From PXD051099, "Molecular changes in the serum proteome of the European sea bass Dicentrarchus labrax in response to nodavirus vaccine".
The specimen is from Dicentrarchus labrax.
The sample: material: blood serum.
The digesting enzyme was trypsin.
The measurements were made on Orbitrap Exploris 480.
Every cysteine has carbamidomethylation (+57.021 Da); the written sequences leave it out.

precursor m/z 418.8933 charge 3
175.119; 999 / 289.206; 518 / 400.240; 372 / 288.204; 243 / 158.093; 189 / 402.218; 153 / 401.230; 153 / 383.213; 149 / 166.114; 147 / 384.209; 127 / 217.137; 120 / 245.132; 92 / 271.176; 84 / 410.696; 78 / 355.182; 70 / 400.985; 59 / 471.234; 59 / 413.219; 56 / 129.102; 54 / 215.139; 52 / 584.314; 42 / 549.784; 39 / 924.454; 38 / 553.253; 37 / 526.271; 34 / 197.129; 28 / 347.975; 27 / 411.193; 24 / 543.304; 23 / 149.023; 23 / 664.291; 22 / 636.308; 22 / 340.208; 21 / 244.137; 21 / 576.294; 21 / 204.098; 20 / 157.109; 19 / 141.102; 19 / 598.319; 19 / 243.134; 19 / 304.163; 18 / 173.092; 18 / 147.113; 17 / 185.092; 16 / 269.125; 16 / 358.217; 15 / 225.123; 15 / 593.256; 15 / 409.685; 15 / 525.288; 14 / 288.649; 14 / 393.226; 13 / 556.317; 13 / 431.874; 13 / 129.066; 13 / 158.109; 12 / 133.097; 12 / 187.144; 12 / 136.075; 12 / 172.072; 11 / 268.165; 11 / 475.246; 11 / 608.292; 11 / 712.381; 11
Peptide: RGEAGLQPDRR (almost certain)
PTMs: none
Elemental formula: C50H87N21O17
Mass error: -0.6 ppm
Intensity explained: 39%
Backbone bonds with an ion: 6 of 10
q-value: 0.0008
Protein match: B30.2/SPRY domain-containing protein (si:ch211-14a17.10, A0A8P4GA14)
Organism: Dicentrarchus labrax
Observed mass: 1253.658 Da
Stretches of unproven order: G2-G5, P8-D9
Fragment matches: 175.119 = y1 | 166.114 = y2^2+ | 543.304 = y4 | 549.784 = y10^2+ | 471.234 = b5 | 584.314 = b6 | 712.381 = b7 | 924.454 = b9 | 157.109 = y1-H2O | 158.093 = y1-NH3 | 525.288 = y4-H2O | 526.271 = y4-NH3 | 384.209 = y6-NH3^2+ | 556.317 = a6 | 413.219 = parent-NH3^3+